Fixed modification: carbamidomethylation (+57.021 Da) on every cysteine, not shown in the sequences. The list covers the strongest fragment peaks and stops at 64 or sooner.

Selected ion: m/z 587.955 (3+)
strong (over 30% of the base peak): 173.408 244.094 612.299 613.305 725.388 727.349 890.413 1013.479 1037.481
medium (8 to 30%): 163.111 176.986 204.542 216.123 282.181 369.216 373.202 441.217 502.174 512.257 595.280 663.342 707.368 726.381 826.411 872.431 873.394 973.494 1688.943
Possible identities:
  DQSPLALFYNTAM[Oxidation]FK | 99%
Share of listed intensity explained: 65%
Protein: Multiple sugar-binding protein (msmE, A0A0D8FU92)
Neutral mass: 1760.843 Da
Order not shown by the fragments: D1-Q2, S3-A6, M13-K15
Assignments: 244.094 = b2; 282.181 = int. PLA; 369.216 = int. SPLA; 441.217 = y3; 512.257 = y4; 595.280 = b6-NH3; 612.299 = b6; 613.305 = y5; 725.388 = b7; 727.349 = y6; 826.411 = y7-CH4SO; 873.394 = y7-NH3; 890.413 = y7; 1037.481 = y8

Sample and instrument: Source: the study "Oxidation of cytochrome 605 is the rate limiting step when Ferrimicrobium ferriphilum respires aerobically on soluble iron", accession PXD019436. The sample was taken from Ferrimicrobium acidiphilum DSM 19497. Conditions of this sample: strain: DSM 19497; material: cells. The digestion used trypsin. Acquisition: HCD on Orbitrap Fusion.